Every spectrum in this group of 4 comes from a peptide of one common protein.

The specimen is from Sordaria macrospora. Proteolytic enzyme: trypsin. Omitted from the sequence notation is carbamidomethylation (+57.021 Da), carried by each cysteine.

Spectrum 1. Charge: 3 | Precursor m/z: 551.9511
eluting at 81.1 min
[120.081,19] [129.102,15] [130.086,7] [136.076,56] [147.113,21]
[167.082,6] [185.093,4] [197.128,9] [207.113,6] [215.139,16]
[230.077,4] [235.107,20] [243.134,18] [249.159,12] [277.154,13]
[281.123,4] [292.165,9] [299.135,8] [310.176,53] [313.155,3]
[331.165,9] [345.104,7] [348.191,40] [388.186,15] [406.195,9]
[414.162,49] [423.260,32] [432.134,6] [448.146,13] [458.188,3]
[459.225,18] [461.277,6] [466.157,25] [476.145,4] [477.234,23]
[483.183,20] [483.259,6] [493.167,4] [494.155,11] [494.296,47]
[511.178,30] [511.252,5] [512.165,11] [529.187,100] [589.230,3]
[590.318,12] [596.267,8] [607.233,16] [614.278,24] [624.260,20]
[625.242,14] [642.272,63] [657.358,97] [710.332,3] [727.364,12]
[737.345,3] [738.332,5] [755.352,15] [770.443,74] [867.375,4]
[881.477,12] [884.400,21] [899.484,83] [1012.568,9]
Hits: {"PSNDDLLEIYALYK": 0.99}
Fragment annotation:
[120.081,19](unassigned) [129.102,15](y_1-18) [130.086,7](y_1-17) [136.076,56](imm Y) [147.113,21](y_1)
[167.082,6](b_2-18) [185.093,4](b_2) [197.128,9](unassigned) [207.113,6](YA-28 internal) [215.139,16](LE-28 internal)
[230.077,4](ND internal) [235.107,20](YA internal) [243.134,18](LE internal) [249.159,12](IY-28 internal) [277.154,13](IY internal)
[281.123,4](b_3-18) [292.165,9](y_2-18) [299.135,8](b_3) [310.176,53](y_2) [313.155,3](unassigned)
[331.165,9](unassigned) [345.104,7](NDD internal) [348.191,40](IYA internal) [388.186,15](EIY-18 internal) [406.195,9](EIY internal)
[414.162,49](b_4) [423.260,32](y_3) [432.134,6](SNDD internal) [448.146,13](unassigned) [458.188,3](NDDL internal)
[459.225,18](unassigned) [461.277,6](IYAL internal) [466.157,25](unassigned) [476.145,4](unassigned) [477.234,23](EIYA internal)
[483.183,20](unassigned) [483.259,6](unassigned) [493.167,4](unassigned) [494.155,11](unassigned) [494.296,47](y_4)
[511.178,30](b_5-18) [511.252,5](YALY internal) [512.165,11](b_5-17) [529.187,100](b_5) [589.230,3](unassigned)
[590.318,12](unassigned) [596.267,8](unassigned) [607.233,16](unassigned) [614.278,24](a_6) [624.260,20](b_6-18)
[625.242,14](b_6-17) [642.272,63](b_6) [657.358,97](y_5) [710.332,3](unassigned) [727.364,12](a_7)
[737.345,3](b_7-18) [738.332,5](b_7-17) [755.352,15](b_7) [770.443,74](y_6) [867.375,4](b_8-17)
[881.477,12](y_7-18) [884.400,21](b_8) [899.484,83](y_7) [1012.568,9](y_8)

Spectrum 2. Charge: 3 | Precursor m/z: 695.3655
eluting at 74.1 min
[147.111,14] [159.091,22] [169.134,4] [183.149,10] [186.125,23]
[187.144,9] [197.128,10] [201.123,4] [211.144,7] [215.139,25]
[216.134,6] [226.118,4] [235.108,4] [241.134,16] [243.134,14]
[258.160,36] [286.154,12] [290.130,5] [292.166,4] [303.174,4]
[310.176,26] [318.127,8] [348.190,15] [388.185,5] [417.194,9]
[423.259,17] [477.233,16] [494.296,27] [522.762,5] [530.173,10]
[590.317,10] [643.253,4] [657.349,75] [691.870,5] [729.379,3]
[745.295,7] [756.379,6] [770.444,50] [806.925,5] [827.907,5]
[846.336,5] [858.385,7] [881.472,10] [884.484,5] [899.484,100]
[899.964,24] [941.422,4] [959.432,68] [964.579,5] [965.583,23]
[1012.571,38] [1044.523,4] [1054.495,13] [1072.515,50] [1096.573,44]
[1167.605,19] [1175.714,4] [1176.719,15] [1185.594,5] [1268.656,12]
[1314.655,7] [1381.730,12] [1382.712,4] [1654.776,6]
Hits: {"LTSKPSN[Deamidated]DDLLEIYALYK": 0.95}
Fragment annotation:
[147.111,14](y_1) [159.091,22](unassigned) [169.134,4](unassigned) [183.149,10](unassigned) [186.125,23](unassigned)
[187.144,9](a_2) [197.128,10](b_2-18) [201.123,4](unassigned) [211.144,7](unassigned) [215.139,25](b_2)
[216.134,6](SK internal) [226.118,4](unassigned) [235.108,4](YA internal) [241.134,16](unassigned) [243.134,14](LE internal)
[258.160,36](unassigned) [286.154,12](unassigned) [290.130,5](unassigned) [292.166,4](y_2-18) [303.174,4](unassigned)
[310.176,26](y_2) [318.127,8](unassigned) [348.190,15](IYA internal) [388.185,5](unassigned) [417.194,9](unassigned)
[423.259,17](y_3) [477.233,16](EIYA internal) [494.296,27](y_4) [522.762,5](unassigned) [530.173,10](PSN[Deamidated]DD internal)
[590.317,10](unassigned) [643.253,4](PSN[Deamidated]DDL internal) [657.349,75](unassigned) [691.870,5](unassigned) [729.379,3](b_7)
[745.295,7](unassigned) [756.379,6](unassigned) [770.444,50](y_6) [806.925,5](unassigned) [827.907,5](y_14(2+))
[846.336,5](unassigned) [858.385,7](unassigned) [881.472,10](y_7-18) [884.484,5](unassigned) [899.484,100](y_7)
[899.964,24](unassigned) [941.422,4](b_9-18) [959.432,68](b_9) [964.579,5](unassigned) [965.583,23](unassigned)
[1012.571,38](y_8) [1044.523,4](a_10) [1054.495,13](b_10-18) [1072.515,50](b_10) [1096.573,44](unassigned)
[1167.605,19](unassigned) [1175.714,4](unassigned) [1176.719,15](unassigned) [1185.594,5](b_11) [1268.656,12](unassigned)
[1314.655,7](b_12) [1381.730,12](unassigned) [1382.712,4](unassigned) [1654.776,6](unassigned)

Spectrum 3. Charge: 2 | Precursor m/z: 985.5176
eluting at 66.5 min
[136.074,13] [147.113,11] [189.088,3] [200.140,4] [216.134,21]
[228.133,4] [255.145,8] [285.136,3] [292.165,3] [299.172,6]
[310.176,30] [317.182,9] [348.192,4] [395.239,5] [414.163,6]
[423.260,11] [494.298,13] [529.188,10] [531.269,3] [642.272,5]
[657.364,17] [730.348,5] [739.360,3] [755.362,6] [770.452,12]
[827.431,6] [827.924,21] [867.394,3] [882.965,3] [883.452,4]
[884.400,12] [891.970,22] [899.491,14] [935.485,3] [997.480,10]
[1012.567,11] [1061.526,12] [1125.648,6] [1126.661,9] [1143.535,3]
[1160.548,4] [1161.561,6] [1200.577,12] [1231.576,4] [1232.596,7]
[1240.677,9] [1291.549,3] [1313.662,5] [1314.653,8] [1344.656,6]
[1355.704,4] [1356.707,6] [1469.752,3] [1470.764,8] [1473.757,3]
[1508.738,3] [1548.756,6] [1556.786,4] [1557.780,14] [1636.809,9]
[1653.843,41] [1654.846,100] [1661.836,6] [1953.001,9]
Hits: {"TSKPSNDDLLEIYALYK": 0.90}
Fragment annotation:
[136.074,13](imm Y) [147.113,11](y_1) [189.088,3](b_2) [200.140,4](unassigned) [216.134,21](SK internal)
[228.133,4](unassigned) [255.145,8](unassigned) [285.136,3](unassigned) [292.165,3](y_2-18) [299.172,6](b_3-18)
[310.176,30](y_2) [317.182,9](b_3) [348.192,4](IYA internal) [395.239,5](unassigned) [414.163,6](PSND internal)
[423.260,11](y_3) [494.298,13](y_4) [529.188,10](PSNDD internal) [531.269,3](unassigned) [642.272,5](PSNDDL internal)
[657.364,17](y_5) [730.348,5](b_7) [739.360,3](unassigned) [755.362,6](unassigned) [770.452,12](y_6)
[827.431,6](y_14(2+)) [827.924,21](unassigned) [867.394,3](unassigned) [882.965,3](y_15-17(2+)) [883.452,4](unassigned)
[884.400,12](unassigned) [891.970,22](unassigned) [899.491,14](y_7) [935.485,3](unassigned) [997.480,10](unassigned)
[1012.567,11](y_8) [1061.526,12](unassigned) [1125.648,6](y_9) [1126.661,9](unassigned) [1143.535,3](unassigned)
[1160.548,4](unassigned) [1161.561,6](unassigned) [1200.577,12](b_11) [1231.576,4](unassigned) [1232.596,7](unassigned)
[1240.677,9](y_10) [1291.549,3](unassigned) [1313.662,5](b_12) [1314.653,8](unassigned) [1344.656,6](unassigned)
[1355.704,4](y_11) [1356.707,6](y_11+i) [1469.752,3](y_12) [1470.764,8](unassigned) [1473.757,3](unassigned)
[1508.738,3](unassigned) [1548.756,6](unassigned) [1556.786,4](y_13) [1557.780,14](unassigned) [1636.809,9](y_14-17)
[1653.843,41](y_14) [1654.846,100](unassigned) [1661.836,6](unassigned) [1953.001,9](unassigned)

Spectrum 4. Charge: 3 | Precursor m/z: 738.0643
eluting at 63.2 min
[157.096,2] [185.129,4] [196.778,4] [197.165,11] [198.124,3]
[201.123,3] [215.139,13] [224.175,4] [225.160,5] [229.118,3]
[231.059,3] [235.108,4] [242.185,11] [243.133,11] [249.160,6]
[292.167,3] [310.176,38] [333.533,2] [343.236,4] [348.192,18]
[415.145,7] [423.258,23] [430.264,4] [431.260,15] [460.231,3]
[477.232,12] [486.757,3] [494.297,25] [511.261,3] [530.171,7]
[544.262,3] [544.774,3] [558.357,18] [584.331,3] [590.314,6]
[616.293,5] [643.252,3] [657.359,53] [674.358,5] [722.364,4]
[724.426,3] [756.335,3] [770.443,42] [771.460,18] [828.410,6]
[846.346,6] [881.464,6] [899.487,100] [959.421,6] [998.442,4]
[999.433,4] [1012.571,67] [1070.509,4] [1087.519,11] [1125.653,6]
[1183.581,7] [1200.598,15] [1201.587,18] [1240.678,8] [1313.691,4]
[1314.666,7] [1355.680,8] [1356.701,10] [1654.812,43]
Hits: {"KLTSKPSN[Deamidated]DDLLEIYALYK": 0.85}
Fragment annotation:
[157.096,2](unassigned) [185.129,4](AL internal) [196.778,4](unassigned) [197.165,11](unassigned) [198.124,3](unassigned)
[201.123,3](DL-28 internal) [215.139,13](LT internal) [224.175,4](b_2-18) [225.160,5](b_2-17) [229.118,3](DL internal)
[231.059,3](N[Deamidated]D internal) [235.108,4](YA internal) [242.185,11](b_2) [243.133,11](LE internal) [249.160,6](unassigned)
[292.167,3](y_2-18) [310.176,38](y_2) [333.533,2](unassigned) [343.236,4](b_3) [348.192,18](IYA internal)
[415.145,7](PSN[Deamidated]D internal) [423.258,23](y_3) [430.264,4](b_4) [431.260,15](unassigned) [460.231,3](unassigned)
[477.232,12](EIYA internal) [486.757,3](b_9(2+)) [494.297,25](y_4) [511.261,3](unassigned) [530.171,7](PSN[Deamidated]DD internal)
[544.262,3](b_10(2+)) [544.774,3](unassigned) [558.357,18](b_5) [584.331,3](unassigned) [590.314,6](unassigned)
[616.293,5](unassigned) [643.252,3](PSN[Deamidated]DDL internal) [657.359,53](y_5) [674.358,5](unassigned) [722.364,4](unassigned)
[724.426,3](b_7-18) [756.335,3](unassigned) [770.443,42](y_6) [771.460,18](unassigned) [828.410,6](unassigned)
[846.346,6](unassigned) [881.464,6](y_7-18) [899.487,100](y_7) [959.421,6](unassigned) [998.442,4](unassigned)
[999.433,4](unassigned) [1012.571,67](y_8) [1070.509,4](b_10-17) [1087.519,11](b_10) [1125.653,6](y_9)
[1183.581,7](b_11-17) [1200.598,15](b_11) [1201.587,18](unassigned) [1240.678,8](y_10) [1313.691,4](b_12)
[1314.666,7](unassigned) [1355.680,8](unassigned) [1356.701,10](unassigned) [1654.812,43](y_14)

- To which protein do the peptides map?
  ACB domain-containing protein (SMACR_01001, A0A8S8ZKQ8).

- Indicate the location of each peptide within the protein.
  KLTSKPSNDDLLEIYALYK (14-32), LTSKPSNDDLLEIYALYK (15-32), TSKPSNDDLLEIYALYK (16-32), PSNDDLLEIYALYK (19-32).

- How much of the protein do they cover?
  Sequence coverage: 19/101 residues, 19%.